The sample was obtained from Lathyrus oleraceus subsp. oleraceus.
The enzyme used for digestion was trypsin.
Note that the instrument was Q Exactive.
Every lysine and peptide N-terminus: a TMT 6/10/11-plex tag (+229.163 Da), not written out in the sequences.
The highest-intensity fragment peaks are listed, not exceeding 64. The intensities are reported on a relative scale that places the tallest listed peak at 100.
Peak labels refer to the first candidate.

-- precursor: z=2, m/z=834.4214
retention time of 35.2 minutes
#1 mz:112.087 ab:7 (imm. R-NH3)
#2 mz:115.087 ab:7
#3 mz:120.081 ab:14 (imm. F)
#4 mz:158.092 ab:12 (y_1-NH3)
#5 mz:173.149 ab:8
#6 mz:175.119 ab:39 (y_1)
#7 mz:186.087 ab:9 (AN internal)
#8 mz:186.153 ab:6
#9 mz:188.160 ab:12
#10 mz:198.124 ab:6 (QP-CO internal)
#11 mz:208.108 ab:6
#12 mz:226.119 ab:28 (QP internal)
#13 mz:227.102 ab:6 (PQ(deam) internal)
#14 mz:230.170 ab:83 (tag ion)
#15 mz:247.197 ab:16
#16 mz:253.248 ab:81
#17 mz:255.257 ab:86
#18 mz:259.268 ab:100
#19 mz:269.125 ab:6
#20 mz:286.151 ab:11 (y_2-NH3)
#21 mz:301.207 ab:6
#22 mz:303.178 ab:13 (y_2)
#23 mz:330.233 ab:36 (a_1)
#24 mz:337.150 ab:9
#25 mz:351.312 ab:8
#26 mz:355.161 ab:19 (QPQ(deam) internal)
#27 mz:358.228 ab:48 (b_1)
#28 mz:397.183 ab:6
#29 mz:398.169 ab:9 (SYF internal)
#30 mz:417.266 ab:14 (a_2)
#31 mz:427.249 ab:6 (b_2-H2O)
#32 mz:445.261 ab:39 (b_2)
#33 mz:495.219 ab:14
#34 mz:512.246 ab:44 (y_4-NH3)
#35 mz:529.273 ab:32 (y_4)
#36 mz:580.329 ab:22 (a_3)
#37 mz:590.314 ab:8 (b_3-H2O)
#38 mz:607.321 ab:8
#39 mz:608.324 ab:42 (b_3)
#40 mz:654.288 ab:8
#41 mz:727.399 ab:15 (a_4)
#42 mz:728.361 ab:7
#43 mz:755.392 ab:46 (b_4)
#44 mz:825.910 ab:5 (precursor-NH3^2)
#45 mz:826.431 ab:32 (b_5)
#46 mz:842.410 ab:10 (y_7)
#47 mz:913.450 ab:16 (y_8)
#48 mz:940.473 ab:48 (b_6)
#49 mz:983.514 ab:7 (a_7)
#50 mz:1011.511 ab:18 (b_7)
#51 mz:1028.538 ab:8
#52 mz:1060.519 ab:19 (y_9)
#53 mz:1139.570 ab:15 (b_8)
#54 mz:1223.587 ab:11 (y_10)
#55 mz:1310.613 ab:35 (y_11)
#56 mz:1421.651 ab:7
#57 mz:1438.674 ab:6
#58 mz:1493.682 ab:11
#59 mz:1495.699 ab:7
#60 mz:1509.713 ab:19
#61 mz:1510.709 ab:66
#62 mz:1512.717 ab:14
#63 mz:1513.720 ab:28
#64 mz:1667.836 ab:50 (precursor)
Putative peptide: QSYFANAQPQ(deam)QR
Posterior probability: 95%
PTMs: deamidation on Q10
Elemental formula: C70[13C]4H111N20[15N]O23
Precursor error: +1.0 ppm
Bond coverage: 10 of 11
Measured neutral mass: 1666.828 Da
Residues whose order the peaks leave open: P9-Q10